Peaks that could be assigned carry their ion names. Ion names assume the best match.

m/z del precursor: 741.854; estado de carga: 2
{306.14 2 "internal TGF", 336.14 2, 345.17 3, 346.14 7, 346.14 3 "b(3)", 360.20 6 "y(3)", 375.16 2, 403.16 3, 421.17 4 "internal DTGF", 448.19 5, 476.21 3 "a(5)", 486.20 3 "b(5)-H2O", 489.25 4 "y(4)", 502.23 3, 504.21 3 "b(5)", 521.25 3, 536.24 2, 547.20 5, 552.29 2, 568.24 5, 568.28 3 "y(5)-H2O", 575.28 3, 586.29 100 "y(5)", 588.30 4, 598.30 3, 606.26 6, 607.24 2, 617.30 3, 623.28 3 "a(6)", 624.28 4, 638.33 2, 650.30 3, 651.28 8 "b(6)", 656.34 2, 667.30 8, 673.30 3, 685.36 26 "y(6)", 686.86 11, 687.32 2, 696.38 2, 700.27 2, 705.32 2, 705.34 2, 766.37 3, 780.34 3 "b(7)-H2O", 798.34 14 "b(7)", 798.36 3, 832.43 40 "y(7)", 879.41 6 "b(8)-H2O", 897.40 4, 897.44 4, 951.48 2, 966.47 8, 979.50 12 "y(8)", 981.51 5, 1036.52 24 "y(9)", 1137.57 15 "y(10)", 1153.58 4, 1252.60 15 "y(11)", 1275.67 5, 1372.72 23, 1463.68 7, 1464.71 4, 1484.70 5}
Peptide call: MVDTGFFVPEGQR (prob. 99%)
Modifications: none
Chemical formula: C66H99N17O20S
Calculated monoisotopic mass: 1481.6973 Da
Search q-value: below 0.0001
Protein: Beta-lactamase family protein (CCNA_03294, A0A0H3CB89)
Residues: 221-233
Taxon: Caulobacter vibrioides
Precursor neutral mass: 1481.693 Da

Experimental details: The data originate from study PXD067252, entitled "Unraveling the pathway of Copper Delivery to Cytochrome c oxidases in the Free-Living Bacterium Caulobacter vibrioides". The biological material was derived from Caulobacter vibrioides NA1000. Conditions of this sample: strain: NA1000; material: whole cells. The peptides result from digestion with trypsin. What were the spectra measured on? timsTOF Pro.